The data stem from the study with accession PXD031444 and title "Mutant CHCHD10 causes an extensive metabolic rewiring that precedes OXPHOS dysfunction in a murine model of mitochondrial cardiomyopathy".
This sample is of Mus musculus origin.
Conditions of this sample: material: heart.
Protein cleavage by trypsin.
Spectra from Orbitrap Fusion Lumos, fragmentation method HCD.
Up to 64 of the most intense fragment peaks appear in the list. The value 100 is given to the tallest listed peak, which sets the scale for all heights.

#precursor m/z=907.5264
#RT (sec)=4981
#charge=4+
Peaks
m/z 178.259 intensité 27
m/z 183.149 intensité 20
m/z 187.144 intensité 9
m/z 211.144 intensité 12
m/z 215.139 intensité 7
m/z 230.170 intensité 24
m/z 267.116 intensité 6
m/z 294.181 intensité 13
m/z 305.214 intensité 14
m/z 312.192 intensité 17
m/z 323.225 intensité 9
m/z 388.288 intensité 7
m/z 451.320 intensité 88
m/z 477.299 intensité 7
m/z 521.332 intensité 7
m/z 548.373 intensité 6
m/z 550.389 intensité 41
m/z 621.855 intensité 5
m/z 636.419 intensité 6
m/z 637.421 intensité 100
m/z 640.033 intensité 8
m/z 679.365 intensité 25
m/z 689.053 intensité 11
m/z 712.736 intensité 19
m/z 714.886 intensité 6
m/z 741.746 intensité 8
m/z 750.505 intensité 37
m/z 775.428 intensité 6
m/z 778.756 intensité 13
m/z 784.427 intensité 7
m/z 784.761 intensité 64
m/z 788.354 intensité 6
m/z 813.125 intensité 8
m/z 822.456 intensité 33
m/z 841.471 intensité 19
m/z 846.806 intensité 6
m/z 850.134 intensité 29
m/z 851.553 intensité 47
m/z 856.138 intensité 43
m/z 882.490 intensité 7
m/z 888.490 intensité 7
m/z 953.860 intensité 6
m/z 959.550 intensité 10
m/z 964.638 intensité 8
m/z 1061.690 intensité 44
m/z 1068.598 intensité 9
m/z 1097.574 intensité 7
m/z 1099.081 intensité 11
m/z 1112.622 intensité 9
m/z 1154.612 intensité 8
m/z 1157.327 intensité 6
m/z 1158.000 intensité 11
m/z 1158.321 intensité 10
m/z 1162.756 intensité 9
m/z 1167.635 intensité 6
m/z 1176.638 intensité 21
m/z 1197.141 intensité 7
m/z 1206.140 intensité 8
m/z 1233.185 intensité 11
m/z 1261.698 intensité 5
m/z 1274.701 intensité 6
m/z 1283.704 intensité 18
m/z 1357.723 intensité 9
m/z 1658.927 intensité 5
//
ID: (tmtpro)-SK(tmtpro)EAW(diox)DAGK(tmtpro)FASEITPITISVK(tmtpro)
Assignment confidence: 85%
Close rivals: nothing close
PTMs: a TMTpro tag on the N-terminus, a TMTpro tag on K2, dioxidation on W5, a TMTpro tag on K9 and a TMTpro tag on K22
Cleavages seen: 17 of 21
Protein match: Acetyl-CoA acetyltransferase, mitochondrial (Acat1, Q8QZT1)
Location: 219-240
Precursor neutral mass: 3626.076 Da
Fragment annotation:
* 183.149 = int. PI-CO
* 187.144 = int. IT-CO
* 211.144 = int. PI
* 215.139 = int. IT
* 294.181 = int. ITP-H2O
* 305.214 = intact tag
* 312.192 = int. ITP
* 451.320 = y1
* 477.299 = b3²⁺
* 550.389 = y2
* 621.855 = b5²⁺
* 637.421 = y3
* 640.033 = b9³⁺
* 679.365 = b6²⁺
* 689.053 = b10³⁺
* 712.736 = b11³⁺
* 714.886 = b7²⁺
* 741.746 = b12³⁺
* 750.505 = y4
* 784.761 = b13³⁺
* 822.456 = b14³⁺
* 851.553 = y5
* 856.138 = b15³⁺
* 888.490 = b16³⁺
* 959.550 = b9²⁺
* 964.638 = y6
* 1061.690 = y7
* 1068.598 = b11²⁺
* 1167.635 = b13-H2O²⁺
* 1176.638 = b13²⁺
* 1233.185 = b14²⁺
* 1274.701 = b15-H2O²⁺
* 1283.704 = b15²⁺
* 1357.723 = b6